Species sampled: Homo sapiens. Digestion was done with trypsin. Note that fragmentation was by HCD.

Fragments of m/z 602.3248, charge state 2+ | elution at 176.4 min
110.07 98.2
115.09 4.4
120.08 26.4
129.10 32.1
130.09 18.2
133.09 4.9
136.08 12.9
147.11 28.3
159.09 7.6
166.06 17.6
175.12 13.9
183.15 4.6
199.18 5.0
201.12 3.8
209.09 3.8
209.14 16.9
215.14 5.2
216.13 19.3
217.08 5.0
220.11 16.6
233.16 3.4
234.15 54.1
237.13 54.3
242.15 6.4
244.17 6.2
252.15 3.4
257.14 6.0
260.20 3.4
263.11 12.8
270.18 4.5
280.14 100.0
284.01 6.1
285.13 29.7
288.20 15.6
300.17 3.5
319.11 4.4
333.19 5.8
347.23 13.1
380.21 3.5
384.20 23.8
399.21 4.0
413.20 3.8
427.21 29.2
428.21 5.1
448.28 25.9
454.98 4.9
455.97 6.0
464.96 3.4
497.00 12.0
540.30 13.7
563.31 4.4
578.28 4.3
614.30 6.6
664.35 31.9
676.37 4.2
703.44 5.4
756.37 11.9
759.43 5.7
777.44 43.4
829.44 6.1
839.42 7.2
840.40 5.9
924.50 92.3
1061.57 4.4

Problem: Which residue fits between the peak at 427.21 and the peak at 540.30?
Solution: The peaks are 113.09 apart, matching leucine or isoleucine (L/I) with residue mass 113.08.

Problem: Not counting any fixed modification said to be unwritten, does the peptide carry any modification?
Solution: Yep: carbamylation on the N-terminus.

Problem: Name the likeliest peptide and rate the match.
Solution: (+43.01)-VHFITDTLSK (confident, 99%)

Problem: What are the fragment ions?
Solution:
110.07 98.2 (imm(H))
115.09 4.4 (a1)
120.08 26.4 (imm(F))
129.10 32.1 (y1-H2O)
130.09 18.2 (y1-NH3)
133.09 4.9 (?)
136.08 12.9 (?)
147.11 28.3 (y1)
159.09 7.6 (?)
166.06 17.6 (?)
175.12 13.9 (?)
183.15 4.6 (?)
199.18 5.0 (?)
201.12 3.8 (internal LS)
209.09 3.8 (?)
209.14 16.9 (?)
215.14 5.2 (internal IT)
216.13 19.3 (y2-H2O)
217.08 5.0 (internal TD)
220.11 16.6 (?)
233.16 3.4 (?)
234.15 54.1 (y2)
237.13 54.3 (?)
242.15 6.4 (?)
244.17 6.2 (?)
252.15 3.4 (a2)
257.14 6.0 (internal HF-CO)
260.20 3.4 (?)
263.11 12.8 (?)
270.18 4.5 (?)
280.14 100.0 (b2)
284.01 6.1 (?)
285.13 29.7 (internal HF)
288.20 15.6 (?)
300.17 3.5 (?)
319.11 4.4 (?)
333.19 5.8 (?)
347.23 13.1 (y3)
380.21 3.5 (?)
384.20 23.8 (?)
399.21 4.0 (a3)
413.20 3.8 (?)
427.21 29.2 (b3)
428.21 5.1 (?)
448.28 25.9 (y4)
454.98 4.9 (?)
455.97 6.0 (?)
464.96 3.4 (?)
497.00 12.0 (?)
540.30 13.7 (b4)
563.31 4.4 (y5)
578.28 4.3 (?)
614.30 6.6 (?)
664.35 31.9 (y6)
676.37 4.2 (?)
703.44 5.4 (?)
756.37 11.9 (b6)
759.43 5.7 (y7-H2O)
777.44 43.4 (y7)
829.44 6.1 (?)
839.42 7.2 (b7-H2O)
840.40 5.9 (?)
924.50 92.3 (y8)
1061.57 4.4 (y9)

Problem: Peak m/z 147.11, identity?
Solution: m/z: 147.11 | Ion: y1 | Description: the last residue (K), charge 1+

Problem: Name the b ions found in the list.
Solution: b2, b3, b4 and b6.